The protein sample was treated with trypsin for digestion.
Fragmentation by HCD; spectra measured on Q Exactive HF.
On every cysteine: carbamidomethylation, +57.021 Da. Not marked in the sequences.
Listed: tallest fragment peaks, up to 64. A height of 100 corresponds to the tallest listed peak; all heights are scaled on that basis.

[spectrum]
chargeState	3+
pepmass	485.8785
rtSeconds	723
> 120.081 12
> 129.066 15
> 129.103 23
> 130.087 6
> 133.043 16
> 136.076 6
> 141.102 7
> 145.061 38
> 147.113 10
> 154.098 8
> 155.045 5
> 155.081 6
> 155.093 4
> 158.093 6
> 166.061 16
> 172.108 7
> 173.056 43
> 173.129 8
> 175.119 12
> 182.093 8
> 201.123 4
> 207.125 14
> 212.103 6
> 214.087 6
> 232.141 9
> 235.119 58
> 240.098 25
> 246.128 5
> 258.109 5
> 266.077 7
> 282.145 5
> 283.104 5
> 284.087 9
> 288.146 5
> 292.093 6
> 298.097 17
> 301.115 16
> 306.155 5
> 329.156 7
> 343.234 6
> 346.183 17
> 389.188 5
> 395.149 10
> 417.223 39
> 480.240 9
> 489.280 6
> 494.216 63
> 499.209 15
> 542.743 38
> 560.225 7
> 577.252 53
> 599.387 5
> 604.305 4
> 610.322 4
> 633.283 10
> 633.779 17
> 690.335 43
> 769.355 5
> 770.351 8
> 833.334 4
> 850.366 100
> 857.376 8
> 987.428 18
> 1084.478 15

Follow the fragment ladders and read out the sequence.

Given a precursor m/z of 485.8785 and a charge of 3+, the neutral mass equals 1454.614 Da.

y-ion series, C-terminus onward, starting at 19.018 (water plus a proton):
y1 175.119: +156.101 = R
y2 232.141: +57.022 = G
y3 346.183: +114.042 = N
y4 417.223: +71.040 = A
y5 577.252: +160.029 = C(+57.02)
y6 690.335: +113.083 = L/I
y7 850.366: +160.031 = C(+57.02)
y8 987.428: +137.062 = H
y9 1084.478: +97.050 = P
The gap from the last y ion to the whole peptide (MH+) is 371.14, which corresponds to a stretch that the mass alone does not identify

With a proton (1.007) as the starting point, the b ladder from the N-terminus reads:
b? 173.056: +172.049 = a gap that may be D + G (this step gives no order)
b? 301.115: +128.059 = Q

b 301.115 plus y 1084.478 differs from the neutral mass plus two protons by 71.04 = A

Putting the steps together: [172.049]QAPHCLCANGR. This is not a full sequence. I and L are not distinguished.

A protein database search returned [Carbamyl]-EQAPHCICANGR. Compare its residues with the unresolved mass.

172.049 = [Carbamyl]-E (calculated 172.048)
Total: 1454.614 Da calculated, 1454.614 Da from the precursor.

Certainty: high, 85%
Labelled peaks: 133.043 immonium C(cam) | 145.061 a1+ | 158.093 y1-NH3+ | 173.056 b1+ | 175.119 y1+ | 207.125 internal PH-CO | 232.141 y2+ | 235.119 internal PH | 283.104 b2-H2O+ | 284.087 b2-NH3+ | 298.097 internal HC | 301.115 b2+ | 306.155 internal APH | 329.156 y3-NH3+ | 346.183 y3+ | 395.149 internal PHC | 417.223 y4+ | 494.216 y8++ | 542.743 y9++ | 560.225 y5-NH3+ | 577.252 y5+ | 633.779 y11-NH3++ | 690.335 y6+ | 833.334 y7-NH3+ | 850.366 y7+ | 987.428 y8+ | 1084.478 y9+